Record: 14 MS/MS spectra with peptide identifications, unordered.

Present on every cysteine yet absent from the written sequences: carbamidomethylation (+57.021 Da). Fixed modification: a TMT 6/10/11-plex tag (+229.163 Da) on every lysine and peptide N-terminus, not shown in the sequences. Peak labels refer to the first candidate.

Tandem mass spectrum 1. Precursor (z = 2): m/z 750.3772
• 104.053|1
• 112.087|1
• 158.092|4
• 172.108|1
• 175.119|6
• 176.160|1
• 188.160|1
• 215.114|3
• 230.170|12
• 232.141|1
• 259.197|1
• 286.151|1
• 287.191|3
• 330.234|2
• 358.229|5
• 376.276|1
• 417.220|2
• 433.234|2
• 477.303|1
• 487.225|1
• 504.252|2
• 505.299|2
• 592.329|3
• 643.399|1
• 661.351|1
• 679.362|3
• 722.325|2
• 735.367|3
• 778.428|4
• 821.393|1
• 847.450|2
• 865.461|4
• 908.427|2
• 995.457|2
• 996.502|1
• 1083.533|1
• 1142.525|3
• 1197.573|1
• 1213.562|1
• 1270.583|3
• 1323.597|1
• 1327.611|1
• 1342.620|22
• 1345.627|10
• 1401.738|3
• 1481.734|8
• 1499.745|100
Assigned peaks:
m/z 104.053: immonium M
m/z 112.087: immonium R-NH3
m/z 158.092: y1-NH3
m/z 175.119: y1
m/z 215.114: y2-NH3
m/z 230.170: tag ion
m/z 232.141: y2
m/z 259.197: a1
m/z 286.151: y3-NH3
m/z 287.191: b1
m/z 330.234: a2
m/z 358.229: b2
m/z 417.220: y5
m/z 477.303: a3
m/z 487.225: y6-NH3
m/z 504.252: y6
m/z 505.299: b3
m/z 592.329: b4
m/z 661.351: b5-H2O
m/z 679.362: b5
m/z 722.325: y8
m/z 778.428: b6
m/z 821.393: y9
m/z 847.450: b7-H2O
m/z 865.461: b7
m/z 908.427: y10
m/z 995.457: y11
m/z 996.502: b8
m/z 1083.533: b9
m/z 1142.525: y12
m/z 1197.573: b11
m/z 1213.562: y13
m/z 1499.745: precursor
Proposed peptide: GAFSSVSMSGGAGR, probability 99%

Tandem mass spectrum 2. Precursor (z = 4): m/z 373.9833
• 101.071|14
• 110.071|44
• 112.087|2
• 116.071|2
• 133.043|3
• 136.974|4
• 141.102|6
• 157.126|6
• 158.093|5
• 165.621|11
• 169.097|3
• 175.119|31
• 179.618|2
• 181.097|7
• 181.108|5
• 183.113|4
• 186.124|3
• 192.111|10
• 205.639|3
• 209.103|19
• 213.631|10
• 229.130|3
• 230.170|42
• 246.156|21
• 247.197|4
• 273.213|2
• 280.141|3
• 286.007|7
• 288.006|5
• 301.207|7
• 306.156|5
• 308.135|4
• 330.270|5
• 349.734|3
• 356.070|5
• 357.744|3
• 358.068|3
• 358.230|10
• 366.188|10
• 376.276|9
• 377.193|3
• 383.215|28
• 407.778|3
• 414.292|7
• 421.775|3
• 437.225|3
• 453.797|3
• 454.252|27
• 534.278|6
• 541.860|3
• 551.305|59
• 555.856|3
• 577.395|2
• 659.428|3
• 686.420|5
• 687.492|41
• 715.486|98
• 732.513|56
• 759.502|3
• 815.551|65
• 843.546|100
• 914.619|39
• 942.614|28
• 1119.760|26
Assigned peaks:
m/z 101.071: immonium Q
m/z 110.071: immonium H
m/z 112.087: immonium R-NH3
m/z 141.102: int(PA-CO)
m/z 158.093: y1-NH3
m/z 169.097: int(PA)
m/z 175.119: y1
m/z 181.108: int(AH-CO)
m/z 192.111: y3(2+)
m/z 209.103: int(AH)
m/z 229.130: y2-NH3
m/z 230.170: tag ion
m/z 246.156: y2
m/z 280.141: int(AHA)
m/z 306.156: int(PAH)
m/z 349.734: b2-NH3(2+)
m/z 358.230: b1
m/z 366.188: y3-NH3
m/z 377.193: int(PAHA)
m/z 383.215: y3
m/z 437.225: y4-NH3
m/z 454.252: y4
m/z 534.278: y5-NH3
m/z 551.305: y5
m/z 555.856: b6(2+)
m/z 687.492: a2
m/z 715.486: b2
m/z 815.551: a3
m/z 843.546: b3
m/z 914.619: a4
m/z 942.614: b4
Proposed peptide: QKQVPAHAR, probability 99%

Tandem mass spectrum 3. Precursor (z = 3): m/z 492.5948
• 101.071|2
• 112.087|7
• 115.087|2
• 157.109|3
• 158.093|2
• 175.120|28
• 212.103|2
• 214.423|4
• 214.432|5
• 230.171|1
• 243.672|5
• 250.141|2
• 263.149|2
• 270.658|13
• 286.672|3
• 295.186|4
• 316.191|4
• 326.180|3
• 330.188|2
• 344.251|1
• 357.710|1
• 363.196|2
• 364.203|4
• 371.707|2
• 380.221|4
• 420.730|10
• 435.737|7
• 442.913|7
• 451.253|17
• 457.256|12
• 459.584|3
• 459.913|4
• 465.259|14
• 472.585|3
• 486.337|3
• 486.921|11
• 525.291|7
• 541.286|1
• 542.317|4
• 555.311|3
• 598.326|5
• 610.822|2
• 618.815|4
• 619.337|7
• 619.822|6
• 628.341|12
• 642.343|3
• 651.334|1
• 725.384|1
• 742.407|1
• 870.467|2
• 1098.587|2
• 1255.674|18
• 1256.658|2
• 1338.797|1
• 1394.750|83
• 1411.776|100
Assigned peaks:
m/z 101.071: immonium Q
m/z 112.087: immonium R-NH3
m/z 157.109: y1-H2O
m/z 158.093: y1-NH3
m/z 175.120: y1
m/z 230.171: tag ion
m/z 263.149: y4-NH3(2+)
m/z 286.672: b3(2+)
m/z 330.188: b4(2+)
m/z 486.921: precursor-NH3(3+)
m/z 525.291: y4-NH3
m/z 542.317: y4
m/z 555.311: b3-NH3
m/z 642.343: b4-NH3
m/z 651.334: b9(2+)
m/z 742.407: b5-CH4SO
m/z 870.467: b6-CH4SO
Proposed peptide: RGESM(+15.99)QPNRR, probability 90%

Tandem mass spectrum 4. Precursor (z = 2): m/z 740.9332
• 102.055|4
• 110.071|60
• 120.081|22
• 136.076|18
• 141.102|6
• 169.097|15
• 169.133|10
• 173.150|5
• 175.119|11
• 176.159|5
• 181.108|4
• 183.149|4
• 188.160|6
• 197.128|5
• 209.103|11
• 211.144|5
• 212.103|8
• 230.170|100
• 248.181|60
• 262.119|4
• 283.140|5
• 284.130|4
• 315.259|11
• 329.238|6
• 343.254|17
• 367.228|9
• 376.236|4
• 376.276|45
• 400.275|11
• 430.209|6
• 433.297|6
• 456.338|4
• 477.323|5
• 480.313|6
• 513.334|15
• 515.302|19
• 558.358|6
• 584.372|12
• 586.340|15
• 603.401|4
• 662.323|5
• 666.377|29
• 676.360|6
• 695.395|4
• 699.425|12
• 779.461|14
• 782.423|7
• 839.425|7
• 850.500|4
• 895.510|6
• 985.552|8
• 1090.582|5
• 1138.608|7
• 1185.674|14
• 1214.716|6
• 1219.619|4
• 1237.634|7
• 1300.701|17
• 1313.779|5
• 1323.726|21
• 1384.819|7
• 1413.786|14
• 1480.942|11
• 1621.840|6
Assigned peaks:
m/z 230.170: tag ion
m/z 315.259: a1
m/z 343.254: b1
m/z 376.276: y1
m/z 400.275: b2
m/z 477.323: y2
m/z 558.358: a3
m/z 695.395: y4
m/z 782.423: y5
m/z 895.510: y6
m/z 1138.608: y8
Proposed peptide: LGWLSSMTK, probability 90%

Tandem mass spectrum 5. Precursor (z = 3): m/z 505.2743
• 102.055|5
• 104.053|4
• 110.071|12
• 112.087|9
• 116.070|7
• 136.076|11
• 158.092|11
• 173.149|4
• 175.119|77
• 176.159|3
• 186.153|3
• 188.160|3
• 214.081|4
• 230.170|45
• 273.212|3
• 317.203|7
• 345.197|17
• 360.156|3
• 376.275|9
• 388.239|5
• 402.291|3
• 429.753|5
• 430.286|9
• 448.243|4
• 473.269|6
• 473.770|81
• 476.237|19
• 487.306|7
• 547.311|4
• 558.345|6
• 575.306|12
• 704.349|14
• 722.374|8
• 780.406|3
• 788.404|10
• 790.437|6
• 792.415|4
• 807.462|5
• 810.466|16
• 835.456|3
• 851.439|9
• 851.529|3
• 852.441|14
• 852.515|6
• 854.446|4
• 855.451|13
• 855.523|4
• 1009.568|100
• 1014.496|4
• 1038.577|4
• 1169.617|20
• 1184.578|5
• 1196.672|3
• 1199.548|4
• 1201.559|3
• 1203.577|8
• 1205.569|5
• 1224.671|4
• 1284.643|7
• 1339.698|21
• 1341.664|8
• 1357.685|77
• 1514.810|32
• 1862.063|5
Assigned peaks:
m/z 102.055: immonium E
m/z 104.053: immonium M
m/z 112.087: immonium R-NH3
m/z 136.076: immonium Y
m/z 158.092: y1-NH3
m/z 175.119: y1
m/z 230.170: tag ion
m/z 317.203: a1
m/z 345.197: b1
m/z 360.156: int(MVE)
m/z 448.243: a2
m/z 476.237: b2
m/z 547.311: a3
m/z 575.306: b3
m/z 704.349: b4
m/z 810.466: y4
m/z 1038.577: y6
m/z 1169.617: y7
m/z 1196.672: a6
m/z 1224.671: b6
m/z 1339.698: b7
Proposed peptide: DMVEYKDR, probability 99%

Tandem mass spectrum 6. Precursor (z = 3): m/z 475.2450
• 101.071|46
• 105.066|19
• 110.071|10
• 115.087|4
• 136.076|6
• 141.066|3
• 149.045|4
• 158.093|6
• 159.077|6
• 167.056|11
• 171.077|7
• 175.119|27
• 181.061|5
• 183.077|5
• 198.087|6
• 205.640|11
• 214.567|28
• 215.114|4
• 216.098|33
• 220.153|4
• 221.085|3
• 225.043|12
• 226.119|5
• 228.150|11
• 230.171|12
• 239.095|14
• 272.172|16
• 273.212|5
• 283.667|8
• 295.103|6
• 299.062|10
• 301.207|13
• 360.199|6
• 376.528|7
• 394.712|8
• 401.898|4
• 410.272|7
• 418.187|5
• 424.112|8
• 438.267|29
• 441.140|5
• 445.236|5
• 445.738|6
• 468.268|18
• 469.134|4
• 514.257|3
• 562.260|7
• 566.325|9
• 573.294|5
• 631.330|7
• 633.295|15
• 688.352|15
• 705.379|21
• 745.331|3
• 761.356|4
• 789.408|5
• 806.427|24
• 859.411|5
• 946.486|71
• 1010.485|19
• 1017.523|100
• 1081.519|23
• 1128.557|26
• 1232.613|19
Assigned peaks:
m/z 101.071: immonium Q
m/z 110.071: immonium H
m/z 158.093: y1-NH3
m/z 175.119: y1
m/z 230.171: tag ion
m/z 273.212: a1
m/z 283.667: b3(2+)
m/z 301.207: b1
m/z 360.199: y3
m/z 410.272: a2
m/z 438.267: b2
m/z 562.260: y5
m/z 566.325: b3
m/z 633.295: y6
m/z 761.356: y7
Proposed peptide: AHQPQASDANR, probability 99%

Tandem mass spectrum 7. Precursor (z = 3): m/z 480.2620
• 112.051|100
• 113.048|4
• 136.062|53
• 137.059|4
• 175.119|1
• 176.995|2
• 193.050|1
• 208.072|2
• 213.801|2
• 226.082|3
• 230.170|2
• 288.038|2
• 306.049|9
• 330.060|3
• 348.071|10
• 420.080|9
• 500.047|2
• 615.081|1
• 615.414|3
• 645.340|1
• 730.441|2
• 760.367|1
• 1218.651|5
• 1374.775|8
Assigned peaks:
m/z 175.119: y1
m/z 230.170: tag ion
m/z 615.414: y3-CH4SO
m/z 645.340: b4
m/z 730.441: y4-CH4SO
m/z 760.367: b5
Proposed peptide: SVNDDM(+15.99)KR, probability 90%

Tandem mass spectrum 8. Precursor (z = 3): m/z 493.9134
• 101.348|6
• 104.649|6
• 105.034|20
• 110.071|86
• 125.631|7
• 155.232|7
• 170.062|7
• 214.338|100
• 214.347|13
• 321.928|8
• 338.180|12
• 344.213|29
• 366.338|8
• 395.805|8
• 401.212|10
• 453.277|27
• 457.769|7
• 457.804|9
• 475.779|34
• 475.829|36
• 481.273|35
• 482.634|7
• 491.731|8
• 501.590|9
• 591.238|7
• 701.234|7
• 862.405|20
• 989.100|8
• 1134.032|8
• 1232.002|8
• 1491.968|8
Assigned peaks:
m/z 110.071: immonium H
m/z 338.180: b4(2+)
m/z 344.213: b1
m/z 453.277: a2
m/z 481.273: b2
m/z 862.405: y8
Proposed peptide: NHHGSAQEQSR, probability 90%

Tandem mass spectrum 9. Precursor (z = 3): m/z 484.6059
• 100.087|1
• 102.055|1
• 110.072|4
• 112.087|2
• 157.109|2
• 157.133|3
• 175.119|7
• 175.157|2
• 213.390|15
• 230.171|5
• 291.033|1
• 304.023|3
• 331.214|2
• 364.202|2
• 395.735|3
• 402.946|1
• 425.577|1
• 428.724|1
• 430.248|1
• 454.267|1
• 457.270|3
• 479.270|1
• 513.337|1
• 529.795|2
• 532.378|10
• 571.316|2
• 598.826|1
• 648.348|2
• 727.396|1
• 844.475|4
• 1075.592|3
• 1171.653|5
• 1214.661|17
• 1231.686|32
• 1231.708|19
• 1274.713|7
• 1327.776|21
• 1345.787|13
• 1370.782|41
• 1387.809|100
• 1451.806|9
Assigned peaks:
m/z 102.055: immonium E
m/z 112.087: immonium R-NH3
m/z 157.109: y1-H2O
m/z 175.119: y1
m/z 230.171: tag ion
m/z 331.214: y3(2+)
m/z 395.735: y4(2+)
m/z 529.795: y6-NH3(2+)
m/z 532.378: y2
m/z 727.396: b4-CH4SO
m/z 1451.806: precursor
Proposed peptide: M(+15.99)REEEKR, probability 90%

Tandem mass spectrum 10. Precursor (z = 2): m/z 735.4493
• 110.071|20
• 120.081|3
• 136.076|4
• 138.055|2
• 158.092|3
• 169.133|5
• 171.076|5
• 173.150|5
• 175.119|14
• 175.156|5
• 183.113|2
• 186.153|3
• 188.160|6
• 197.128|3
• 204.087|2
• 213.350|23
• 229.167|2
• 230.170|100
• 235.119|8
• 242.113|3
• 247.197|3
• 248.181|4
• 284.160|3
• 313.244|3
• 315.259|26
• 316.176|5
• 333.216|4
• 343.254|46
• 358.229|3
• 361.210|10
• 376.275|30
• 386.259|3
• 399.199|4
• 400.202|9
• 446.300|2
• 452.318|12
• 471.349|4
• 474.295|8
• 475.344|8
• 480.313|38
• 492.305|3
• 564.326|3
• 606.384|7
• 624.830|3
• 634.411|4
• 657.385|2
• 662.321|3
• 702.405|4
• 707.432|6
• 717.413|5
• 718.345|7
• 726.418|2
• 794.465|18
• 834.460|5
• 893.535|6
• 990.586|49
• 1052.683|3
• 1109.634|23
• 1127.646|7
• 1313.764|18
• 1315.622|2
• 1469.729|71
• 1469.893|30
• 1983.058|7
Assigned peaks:
m/z 110.071: immonium H
m/z 169.133: int(PV-CO)
m/z 197.128: int(PV)
m/z 230.170: tag ion
m/z 235.119: int(HP)
m/z 284.160: int(PVS)
m/z 315.259: a1
m/z 343.254: b1
m/z 376.275: y1
m/z 452.318: a2
m/z 475.344: y2
m/z 480.313: b2
m/z 564.326: y8(2+)
m/z 606.384: y3
m/z 707.432: y4
m/z 794.465: y5
m/z 893.535: y6
m/z 990.586: y7
m/z 1109.634: y8-H2O
m/z 1127.646: y8
m/z 1469.893: precursor
Proposed peptide: IHPVSTMVK, probability 99%

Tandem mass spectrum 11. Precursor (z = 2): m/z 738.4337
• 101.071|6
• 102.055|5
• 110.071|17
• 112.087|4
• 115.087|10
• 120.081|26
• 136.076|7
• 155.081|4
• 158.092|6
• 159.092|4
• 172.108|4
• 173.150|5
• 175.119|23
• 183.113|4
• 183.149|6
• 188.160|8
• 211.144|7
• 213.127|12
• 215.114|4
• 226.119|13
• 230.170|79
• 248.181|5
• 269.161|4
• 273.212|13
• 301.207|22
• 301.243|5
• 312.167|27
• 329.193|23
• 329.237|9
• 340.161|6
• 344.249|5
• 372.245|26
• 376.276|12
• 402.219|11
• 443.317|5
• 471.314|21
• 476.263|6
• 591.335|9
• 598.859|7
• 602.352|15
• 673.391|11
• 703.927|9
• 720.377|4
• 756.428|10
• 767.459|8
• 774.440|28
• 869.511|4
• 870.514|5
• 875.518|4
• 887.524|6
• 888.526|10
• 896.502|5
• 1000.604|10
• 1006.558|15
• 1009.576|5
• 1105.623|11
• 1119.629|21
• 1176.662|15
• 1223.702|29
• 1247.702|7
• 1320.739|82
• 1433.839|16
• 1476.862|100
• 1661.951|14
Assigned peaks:
m/z 112.087: immonium R-NH3
m/z 120.081: immonium F
m/z 158.092: y1-NH3
m/z 175.119: y1
m/z 215.114: y2-NH3
m/z 230.170: tag ion
m/z 273.212: a1
m/z 301.207: b1
m/z 312.167: y3-NH3
m/z 329.193: y3
m/z 344.249: a2
m/z 372.245: b2
m/z 443.317: a3
m/z 471.314: b3
m/z 476.263: y4
m/z 602.352: b4
m/z 673.391: b5
m/z 756.428: b6-H2O
m/z 774.440: b6
m/z 869.511: b7-H2O
m/z 887.524: b7
m/z 1000.604: b8
Proposed peptide: AAVMATLLFPGR, probability 99%

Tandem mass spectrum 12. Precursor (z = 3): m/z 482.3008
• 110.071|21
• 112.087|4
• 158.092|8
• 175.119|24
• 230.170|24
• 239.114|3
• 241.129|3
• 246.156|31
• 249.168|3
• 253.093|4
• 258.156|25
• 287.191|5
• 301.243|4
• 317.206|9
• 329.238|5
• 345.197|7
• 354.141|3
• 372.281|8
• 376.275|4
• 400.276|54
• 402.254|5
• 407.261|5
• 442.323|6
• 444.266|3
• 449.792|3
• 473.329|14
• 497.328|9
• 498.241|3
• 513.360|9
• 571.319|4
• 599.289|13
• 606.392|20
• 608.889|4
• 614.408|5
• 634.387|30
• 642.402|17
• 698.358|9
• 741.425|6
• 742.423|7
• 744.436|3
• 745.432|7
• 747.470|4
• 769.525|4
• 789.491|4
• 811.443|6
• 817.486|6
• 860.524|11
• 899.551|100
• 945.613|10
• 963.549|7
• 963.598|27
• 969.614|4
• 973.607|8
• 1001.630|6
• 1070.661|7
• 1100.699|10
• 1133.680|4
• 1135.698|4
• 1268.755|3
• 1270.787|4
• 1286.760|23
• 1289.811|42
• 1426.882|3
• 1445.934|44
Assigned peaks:
m/z 112.087: immonium R-NH3
m/z 158.092: y1-NH3
m/z 175.119: y1
m/z 230.170: tag ion
m/z 317.206: a1
m/z 345.197: b1
m/z 444.266: b2
m/z 449.792: b4(2+)
m/z 969.614: b5
m/z 1001.630: y7
m/z 1070.661: b6
m/z 1100.699: y8
m/z 1270.787: b8
Proposed peptide: DVPKATISR, probability 90%

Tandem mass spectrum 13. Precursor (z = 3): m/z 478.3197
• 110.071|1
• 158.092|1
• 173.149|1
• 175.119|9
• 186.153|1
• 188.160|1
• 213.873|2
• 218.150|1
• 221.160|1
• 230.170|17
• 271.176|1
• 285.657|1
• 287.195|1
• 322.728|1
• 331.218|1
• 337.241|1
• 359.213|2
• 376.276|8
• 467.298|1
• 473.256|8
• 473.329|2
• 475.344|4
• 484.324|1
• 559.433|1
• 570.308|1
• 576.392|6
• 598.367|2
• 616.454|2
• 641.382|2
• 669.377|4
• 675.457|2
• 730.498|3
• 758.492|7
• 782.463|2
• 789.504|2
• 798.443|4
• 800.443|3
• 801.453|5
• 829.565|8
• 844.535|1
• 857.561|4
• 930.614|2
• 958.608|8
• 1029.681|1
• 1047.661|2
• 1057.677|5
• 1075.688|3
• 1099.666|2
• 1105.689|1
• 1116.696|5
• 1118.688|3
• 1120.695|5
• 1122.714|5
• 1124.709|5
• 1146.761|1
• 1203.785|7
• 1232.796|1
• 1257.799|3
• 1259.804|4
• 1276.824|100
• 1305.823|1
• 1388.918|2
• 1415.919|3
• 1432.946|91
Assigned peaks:
m/z 230.170: tag ion
m/z 322.728: b2(2+)
m/z 376.276: y1
m/z 475.344: y2
m/z 576.392: y3
m/z 616.454: a2
m/z 675.457: y4
m/z 730.498: a3
m/z 758.492: b3
m/z 789.504: y5
m/z 829.565: a4
m/z 857.561: b4
m/z 930.614: a5
m/z 958.608: b5
m/z 1029.681: a6
m/z 1057.677: b6
m/z 1146.761: y6
m/z 1432.946: precursor
Proposed peptide: GKNVTVK, probability 90%

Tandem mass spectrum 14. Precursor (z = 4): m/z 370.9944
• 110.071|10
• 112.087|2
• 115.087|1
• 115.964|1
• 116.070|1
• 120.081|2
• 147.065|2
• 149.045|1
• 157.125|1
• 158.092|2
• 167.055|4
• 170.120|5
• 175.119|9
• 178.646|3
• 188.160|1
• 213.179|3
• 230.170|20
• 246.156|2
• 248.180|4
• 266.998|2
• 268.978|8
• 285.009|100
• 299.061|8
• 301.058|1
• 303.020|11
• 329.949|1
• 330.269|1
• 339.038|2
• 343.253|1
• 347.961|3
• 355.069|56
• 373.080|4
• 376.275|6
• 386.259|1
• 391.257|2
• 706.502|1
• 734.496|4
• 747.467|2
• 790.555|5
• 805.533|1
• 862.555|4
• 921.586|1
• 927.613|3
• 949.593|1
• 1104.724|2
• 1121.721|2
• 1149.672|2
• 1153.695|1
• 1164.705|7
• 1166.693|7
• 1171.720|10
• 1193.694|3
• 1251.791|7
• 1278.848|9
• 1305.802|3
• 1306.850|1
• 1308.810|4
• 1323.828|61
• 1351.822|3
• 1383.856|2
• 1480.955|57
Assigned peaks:
m/z 112.087: immonium R-NH3
m/z 120.081: immonium F
m/z 158.092: y1-NH3
m/z 175.119: y1
m/z 230.170: tag ion
m/z 706.502: a2
m/z 734.496: b2
m/z 747.467: y5
m/z 805.533: b3
m/z 862.555: b4
m/z 921.586: a5
m/z 949.593: b5
m/z 1104.724: y6
m/z 1278.848: a6
m/z 1306.850: b6
m/z 1480.955: precursor
Proposed peptide: FKAGSKR, probability 90%

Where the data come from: Material from Homo sapiens was analysed. The protein sample was treated with trypsin for digestion. Acquired on Q Exactive HF-X. Charge deconvolution was applied to those fragments whose charge was readable.